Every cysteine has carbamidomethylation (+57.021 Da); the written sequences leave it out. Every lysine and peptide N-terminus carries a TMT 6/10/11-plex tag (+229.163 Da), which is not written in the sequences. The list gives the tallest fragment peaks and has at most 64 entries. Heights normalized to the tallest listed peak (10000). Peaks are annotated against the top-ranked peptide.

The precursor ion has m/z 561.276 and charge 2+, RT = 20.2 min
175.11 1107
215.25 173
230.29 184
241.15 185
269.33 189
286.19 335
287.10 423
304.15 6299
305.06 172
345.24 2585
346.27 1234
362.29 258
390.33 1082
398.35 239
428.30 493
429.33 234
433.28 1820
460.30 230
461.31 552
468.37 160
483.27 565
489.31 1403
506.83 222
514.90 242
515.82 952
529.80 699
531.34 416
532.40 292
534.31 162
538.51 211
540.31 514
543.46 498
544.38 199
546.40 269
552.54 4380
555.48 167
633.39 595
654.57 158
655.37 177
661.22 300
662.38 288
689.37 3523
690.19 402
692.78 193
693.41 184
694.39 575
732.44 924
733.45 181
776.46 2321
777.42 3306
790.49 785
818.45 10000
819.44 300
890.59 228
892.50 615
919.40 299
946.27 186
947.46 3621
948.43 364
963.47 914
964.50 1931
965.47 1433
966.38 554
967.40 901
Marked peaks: 175.11 = y1; 304.15 = y2; 433.28 = y3; 633.39 = y5; 732.44 = y6; 390.33 = b1; 489.31 = b2; 689.37 = b4; 818.45 = b5; 947.46 = b6; 286.19 = y2-H2O; 287.10 = y2-NH3; 362.29 = a1; 461.31 = a2; 790.49 = a5; 552.54 = precursor-H2O(2+); 690.19 = b4+i; 733.45 = y6+i; 819.44 = b5+i; 948.43 = b6+i
Proposed peptide: CVAEEER (strong)
Calculated mass: 1120.5386 Da; Cleavages seen: 5 of 6; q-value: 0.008; Protein: Phosphoribosylformylglycinamidine synthase (PFAS, O15067); Position in protein: 1027-1033; Neutral mass: 1120.537 Da; Stretches of unproven order: A3-E4

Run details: The sample under study is from Homo sapiens. Digestion was done with trypsin. Instrument: Orbitrap Fusion Lumos (fragmentation by CID). Expect fragment mass errors of up to 0.5 m/z.